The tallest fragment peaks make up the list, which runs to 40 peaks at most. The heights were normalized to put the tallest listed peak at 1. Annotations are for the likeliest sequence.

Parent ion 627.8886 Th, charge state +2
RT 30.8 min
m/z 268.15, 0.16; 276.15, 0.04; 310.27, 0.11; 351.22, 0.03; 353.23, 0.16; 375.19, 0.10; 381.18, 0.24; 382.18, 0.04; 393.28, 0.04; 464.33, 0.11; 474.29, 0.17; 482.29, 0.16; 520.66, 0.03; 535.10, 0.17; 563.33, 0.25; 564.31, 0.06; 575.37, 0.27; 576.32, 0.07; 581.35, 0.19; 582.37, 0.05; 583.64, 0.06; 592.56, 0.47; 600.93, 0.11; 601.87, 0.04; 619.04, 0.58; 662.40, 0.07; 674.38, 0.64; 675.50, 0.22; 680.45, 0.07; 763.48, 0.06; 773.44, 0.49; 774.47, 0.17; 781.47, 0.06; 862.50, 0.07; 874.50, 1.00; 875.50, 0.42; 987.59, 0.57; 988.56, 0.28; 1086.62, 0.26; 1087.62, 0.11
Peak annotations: y2 +EK (276.15), y3 +V (375.19), y4 +V (474.29), y5 +T (575.37), y6 +V (674.38), y7 +V (773.44), y8 +T (874.50), y9 +L (987.59), y10 +V (1086.62), y11 2+ +P (592.56), b3 +APV (268.15), b4 +L (381.18), b5 +T (482.29), b6 +V (581.35), b7 +V (680.45), b8 +T (781.47), b5-H2O (464.33), b6-H2O (563.33), b7-H2O (662.40), b8-H2O (763.48), b9-H2O (862.50), a4 (353.23), parent-H2O 2+ (619.04), b4 isotope (382.18), b6-H2O isotope (564.31), y5 isotope (576.32), b6 isotope (582.37), y6 isotope (675.50), y7 isotope (774.47), y8 isotope (875.50), y9 isotope (988.56), y10 isotope (1087.62)
Peptide call: APVLTVVTVVEK
ID confidence: near certain, 99%
Molecular formula: C58H103N13O17 | Theoretical neutral mass: 1253.7595 Da | Mass error: +2.5 ppm | Matched intensity: 93% | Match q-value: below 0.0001 | Residues the ladder does not order: E11-K12

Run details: The sample analysed here came from Eubacterium limosum. The protease here was trypsin. These spectra were measured on Orbitrap Fusion. The fragment scans are low resolution (about ±0.5 m/z).